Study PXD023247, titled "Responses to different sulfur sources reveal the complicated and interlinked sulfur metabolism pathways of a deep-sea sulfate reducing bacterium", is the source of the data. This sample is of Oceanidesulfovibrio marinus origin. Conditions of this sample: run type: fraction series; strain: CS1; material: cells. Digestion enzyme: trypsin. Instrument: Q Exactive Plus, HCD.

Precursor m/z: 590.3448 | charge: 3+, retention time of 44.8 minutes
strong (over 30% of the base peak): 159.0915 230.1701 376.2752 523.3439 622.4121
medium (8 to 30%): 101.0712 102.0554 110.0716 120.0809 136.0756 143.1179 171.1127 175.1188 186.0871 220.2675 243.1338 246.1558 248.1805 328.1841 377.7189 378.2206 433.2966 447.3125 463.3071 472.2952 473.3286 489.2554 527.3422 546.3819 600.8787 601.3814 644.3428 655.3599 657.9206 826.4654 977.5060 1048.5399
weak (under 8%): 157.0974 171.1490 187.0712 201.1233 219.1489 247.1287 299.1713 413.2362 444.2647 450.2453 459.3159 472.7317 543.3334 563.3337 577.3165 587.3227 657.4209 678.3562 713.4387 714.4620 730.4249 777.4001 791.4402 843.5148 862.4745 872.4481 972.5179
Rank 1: VAAAHLDLADAVVFK(tmt)
Probability correct: 0.99
Formula: C79[13C]4H134N19[15N]O22
Calculated monoisotopic mass: 1768.0086 Da
Matched intensity: 49%
Neutral mass: 1768.013 Da
Order not fixed by the main ion series: V1-A2, A3-H5
Peak annotations: 110.0716 [imm(H)] | 120.0809 [imm(F)] | 143.1179 [a2] | 171.1127 [b2] | 187.0712 [int AD] | 230.1701 [whole tag] | 376.2752 [y1] | 413.2362 [int LDLA] | 450.2453 [b5] | 489.2554 [b10^2] | 523.3439 [y2] | 563.3337 [b6] | 622.4121 [y3] | 678.3562 [b7] | 791.4402 [b8] | 826.4654 [y14-18^2] | 862.4745 [b9] | 977.5060 [b10] | 1048.5399 [b11]